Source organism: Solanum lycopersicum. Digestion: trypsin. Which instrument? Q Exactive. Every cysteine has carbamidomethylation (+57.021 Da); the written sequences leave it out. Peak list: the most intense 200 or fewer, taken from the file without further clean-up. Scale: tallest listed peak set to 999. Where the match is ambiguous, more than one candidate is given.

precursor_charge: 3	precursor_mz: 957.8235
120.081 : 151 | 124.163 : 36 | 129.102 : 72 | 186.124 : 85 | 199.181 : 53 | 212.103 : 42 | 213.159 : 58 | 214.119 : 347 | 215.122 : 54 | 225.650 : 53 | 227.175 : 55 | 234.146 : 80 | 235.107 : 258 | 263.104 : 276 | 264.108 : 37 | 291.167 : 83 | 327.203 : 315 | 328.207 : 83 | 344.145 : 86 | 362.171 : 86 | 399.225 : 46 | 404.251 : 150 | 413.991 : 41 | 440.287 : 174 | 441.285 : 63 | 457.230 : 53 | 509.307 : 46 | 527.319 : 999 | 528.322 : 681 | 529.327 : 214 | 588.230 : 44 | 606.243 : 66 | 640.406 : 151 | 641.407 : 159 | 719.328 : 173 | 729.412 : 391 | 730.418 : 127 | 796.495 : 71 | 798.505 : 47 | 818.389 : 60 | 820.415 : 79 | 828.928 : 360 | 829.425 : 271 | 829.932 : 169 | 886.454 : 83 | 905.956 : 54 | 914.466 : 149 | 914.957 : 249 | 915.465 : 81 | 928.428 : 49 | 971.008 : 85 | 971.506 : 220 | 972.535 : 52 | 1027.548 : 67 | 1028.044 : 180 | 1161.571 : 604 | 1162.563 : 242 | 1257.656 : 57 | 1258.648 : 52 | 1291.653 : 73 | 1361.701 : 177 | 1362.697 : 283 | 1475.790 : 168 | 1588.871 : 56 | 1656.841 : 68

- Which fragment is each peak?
  y2 +SK (234.146); y3 +G (291.167); y4 +L (404.251); y7 +PID (729.412); y9 +KD (972.535); y12 +GLD (1257.656); y16 (1656.841); y16^2+ (828.928); y18^2+ +GN (914.466); y19^2+ +I (971.008); y20^2+ +L (1027.548); b2 +DF (263.104); b3 +V (362.171); b5 +ED (606.243); b6 +L (719.328); b7 +V (818.389); y1-H2O (129.102); y16-NH3^2+ (820.415); y18-NH3^2+ (905.956); b5-H2O (588.230); a2 (235.107); VED internal (344.145); IDLG internal (399.225); VEDL internal (457.230); immonium F (120.081); b2 13C (264.108); y7 13C (730.418); y16^2+ 13C (829.425); y16^2+ 13C2 (829.932)

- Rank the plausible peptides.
  DFVEDLVLIGNPNSTGLDKDPIDLGSK
Estimated probability: 0.99
Likely interfering peptide: NVILLACDAFGVLPPVSK (2+, m/z 957.03): b2 (214.119); b3 (327.203); b4 (440.287); y5 (527.319); y6 (640.406); y8 (796.495)